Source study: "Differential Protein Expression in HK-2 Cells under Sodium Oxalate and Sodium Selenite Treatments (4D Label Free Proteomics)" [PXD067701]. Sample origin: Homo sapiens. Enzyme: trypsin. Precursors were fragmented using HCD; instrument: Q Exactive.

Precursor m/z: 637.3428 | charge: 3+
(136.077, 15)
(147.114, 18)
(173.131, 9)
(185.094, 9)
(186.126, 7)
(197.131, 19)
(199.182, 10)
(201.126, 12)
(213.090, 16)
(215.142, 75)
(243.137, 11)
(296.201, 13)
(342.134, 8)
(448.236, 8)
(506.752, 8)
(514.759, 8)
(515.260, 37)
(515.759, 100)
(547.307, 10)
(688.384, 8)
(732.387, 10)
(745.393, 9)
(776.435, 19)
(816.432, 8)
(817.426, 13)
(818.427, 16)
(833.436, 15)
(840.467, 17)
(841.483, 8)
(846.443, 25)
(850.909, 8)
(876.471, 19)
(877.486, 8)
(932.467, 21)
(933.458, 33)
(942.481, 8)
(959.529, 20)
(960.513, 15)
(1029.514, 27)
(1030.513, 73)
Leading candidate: ETGAPRPPATVTNAVSWR - fairly confident, 90%
Modifications: none
Mass error: +13.6 ppm
Share of listed intensity explained: 12%
Protein: AP-1 complex subunit mu-1 (AP1M1, Q9BXS5)
Species: Homo sapiens
Annotated peaks: 213.090 [b2-H2O]; 448.236 [y3]; 547.307 [y4]; 732.387 [y6]; 776.435 [y14^2]; 833.436 [y7]; 840.467 [y16^2]